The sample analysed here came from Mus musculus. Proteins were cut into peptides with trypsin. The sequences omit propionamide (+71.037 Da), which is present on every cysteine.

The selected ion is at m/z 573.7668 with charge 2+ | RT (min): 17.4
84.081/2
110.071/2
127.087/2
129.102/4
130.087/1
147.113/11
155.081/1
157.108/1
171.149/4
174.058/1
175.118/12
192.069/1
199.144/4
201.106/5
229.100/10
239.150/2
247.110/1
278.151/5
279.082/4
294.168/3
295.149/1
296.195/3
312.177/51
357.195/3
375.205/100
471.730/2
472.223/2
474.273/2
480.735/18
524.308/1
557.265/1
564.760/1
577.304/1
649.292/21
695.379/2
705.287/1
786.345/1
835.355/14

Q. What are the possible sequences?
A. ADVRDYDHR
Chance of being right: 98%

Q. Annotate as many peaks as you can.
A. 175.118 y1, 312.177 y2, 705.287 y5, 480.735 y7 2+, 557.265 b5, 835.355 b7, 157.108 y1-H2O, 294.168 y2-H2O, 295.149 y2-NH3, 471.730 y7-H2O 2+, 472.223 y7-NH3 2+, 564.760 prec-H2O 2+, 110.071 imm. H

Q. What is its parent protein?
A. Protein-lysine 6-oxidase (Lox, P28301), residues 246 to 254.

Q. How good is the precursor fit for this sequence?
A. Error in ppm: -2.0 (calculated m/z 573.7680).

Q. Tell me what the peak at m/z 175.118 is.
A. The peak at m/z 175.118 is y1: the last residue (R), charge 1+.